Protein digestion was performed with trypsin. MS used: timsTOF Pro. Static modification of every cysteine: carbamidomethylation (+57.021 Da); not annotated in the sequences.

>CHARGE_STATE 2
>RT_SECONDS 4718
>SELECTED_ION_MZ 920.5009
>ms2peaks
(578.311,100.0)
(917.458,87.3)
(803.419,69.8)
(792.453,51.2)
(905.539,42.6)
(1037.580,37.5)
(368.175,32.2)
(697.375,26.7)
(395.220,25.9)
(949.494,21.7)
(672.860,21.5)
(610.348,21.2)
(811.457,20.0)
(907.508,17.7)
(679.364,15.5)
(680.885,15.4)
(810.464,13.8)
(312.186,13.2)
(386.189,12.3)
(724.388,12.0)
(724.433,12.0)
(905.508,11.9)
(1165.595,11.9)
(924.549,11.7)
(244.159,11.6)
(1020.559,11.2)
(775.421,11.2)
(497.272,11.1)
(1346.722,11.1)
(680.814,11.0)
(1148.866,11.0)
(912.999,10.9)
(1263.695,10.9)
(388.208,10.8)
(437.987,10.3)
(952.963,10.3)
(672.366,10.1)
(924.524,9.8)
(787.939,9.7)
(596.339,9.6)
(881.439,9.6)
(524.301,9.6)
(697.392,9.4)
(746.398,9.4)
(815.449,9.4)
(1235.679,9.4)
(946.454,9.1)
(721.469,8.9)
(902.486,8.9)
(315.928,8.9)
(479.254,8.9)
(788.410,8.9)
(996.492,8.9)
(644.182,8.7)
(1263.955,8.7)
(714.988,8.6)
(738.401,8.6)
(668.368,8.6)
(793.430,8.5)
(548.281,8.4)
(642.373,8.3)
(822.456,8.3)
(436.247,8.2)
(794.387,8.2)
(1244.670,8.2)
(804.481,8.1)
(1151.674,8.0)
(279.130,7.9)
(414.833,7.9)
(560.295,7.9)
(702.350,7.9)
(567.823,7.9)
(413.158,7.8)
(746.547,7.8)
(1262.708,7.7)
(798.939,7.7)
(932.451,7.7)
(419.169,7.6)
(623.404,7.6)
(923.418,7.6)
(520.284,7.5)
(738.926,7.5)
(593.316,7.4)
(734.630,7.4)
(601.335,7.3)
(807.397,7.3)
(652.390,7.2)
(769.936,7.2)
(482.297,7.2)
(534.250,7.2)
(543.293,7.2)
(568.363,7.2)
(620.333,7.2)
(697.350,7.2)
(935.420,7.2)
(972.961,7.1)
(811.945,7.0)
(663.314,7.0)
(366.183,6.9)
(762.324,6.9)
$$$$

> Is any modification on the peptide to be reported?
Modifications to report: none.

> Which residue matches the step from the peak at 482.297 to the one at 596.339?
Delta = 114.042; match: asparagine (N) (residue mass 114.043).

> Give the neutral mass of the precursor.
It is 1838.987 Da, since (m/z − 1.00728) × 2 gives that value.

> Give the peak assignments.
| m/z | ion |
|---|---|
| 368.18 | y3 |
| 578.31 | y5 |
| 803.42 | y7 |
| 917.46 | y8 |
| 1244.67 | y11 |
| 482.30 | b5 |
| 596.34 | b6 |
| 697.39 | b7 |
| 810.46 | b8 |
| 1037.58 | b10 |
| 1262.71 | b12 |
| 560.30 | y5-H2O |
| 679.36 | b7-H2O |
| 792.45 | b8-H2O |
| 793.43 | b8-NH3 |
| 905.54 | b9-H2O |
| 1020.56 | b10-NH3 |
| 312.19 | internal-PIT |
| 436.25 | internal-PQPI |
| 610.35 | internal-PANTLI |

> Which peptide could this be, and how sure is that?
ISIPANTLINPQPITTF (0.99)

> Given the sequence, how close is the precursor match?
Theoretical m/z = 920.5144, thus error = -14.6 ppm.

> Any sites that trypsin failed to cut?
None.